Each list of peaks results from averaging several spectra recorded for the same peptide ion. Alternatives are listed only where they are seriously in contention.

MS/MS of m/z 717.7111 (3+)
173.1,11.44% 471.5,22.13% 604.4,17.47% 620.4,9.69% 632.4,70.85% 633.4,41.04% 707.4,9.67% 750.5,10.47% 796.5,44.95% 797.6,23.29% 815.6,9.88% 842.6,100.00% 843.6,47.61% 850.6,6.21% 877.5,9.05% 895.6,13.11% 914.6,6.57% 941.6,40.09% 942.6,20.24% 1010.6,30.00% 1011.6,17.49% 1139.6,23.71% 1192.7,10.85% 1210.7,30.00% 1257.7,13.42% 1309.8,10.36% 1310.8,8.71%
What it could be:
* RSGLM(+15.99)APLVAEDVYEIIMK - probable, 90%
PTMs: oxidation on M5
Theoretical neutral mass: 2150.1115 Da
Explained intensity: 90%
Bonds covered: 8 of 18
Fragment assignments: {"471.5": "b_9++", "604.4": "a_6", "632.4": "b_6", "633.4": "y_5", "796.5": "y_6", "797.6": "y_6 iso1", "815.6": "b_15-H2O++", "842.6": "b_8", "843.6": "b_8 iso1", "877.5": "y_7-H2O", "895.6": "y_7", "941.6": "b_9", "942.6": "b_9 iso1", "1010.6": "y_8", "1011.6": "y_8 iso1", "1139.6": "y_9", "1192.7": "y_10-H2O", "1210.7": "y_10", "1309.8": "y_11", "1310.8": "y_11 iso1"}

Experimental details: Organism of origin: Zea mays. Peptide fragmentation: HCD. Fragment masses are of low resolution, good to about 0.5 m/z.